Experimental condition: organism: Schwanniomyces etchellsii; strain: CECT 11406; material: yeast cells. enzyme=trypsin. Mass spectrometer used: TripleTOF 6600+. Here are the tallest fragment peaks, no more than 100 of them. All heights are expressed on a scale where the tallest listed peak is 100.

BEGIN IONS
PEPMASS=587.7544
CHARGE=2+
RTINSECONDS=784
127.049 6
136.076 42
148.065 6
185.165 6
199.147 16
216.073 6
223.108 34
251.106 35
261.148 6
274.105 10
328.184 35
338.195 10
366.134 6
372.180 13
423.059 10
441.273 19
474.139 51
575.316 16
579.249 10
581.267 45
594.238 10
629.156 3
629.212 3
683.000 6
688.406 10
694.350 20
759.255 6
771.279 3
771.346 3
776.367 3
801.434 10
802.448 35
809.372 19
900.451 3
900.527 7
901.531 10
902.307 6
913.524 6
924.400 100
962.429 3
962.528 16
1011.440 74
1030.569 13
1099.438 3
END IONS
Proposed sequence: YSDDINEYR (99%)
Mods: none | Elemental formula: C50H71N13O20 | Intensity explained: 52% | Bond coverage: 5 of 8 | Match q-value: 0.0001 | Neutral mass: 1173.494 Da | Order not fixed by the main ion series: N6-R9
Labelled peaks:
imm. Y 136.076
a(2) 223.108
b(2) 251.106
b(3) 366.134
prec-NH3^2+ 579.249
y(4) 581.267
b(5) 594.238
y(5) 694.350
y(6) 809.372
y(7) 924.400
y(8) 1011.440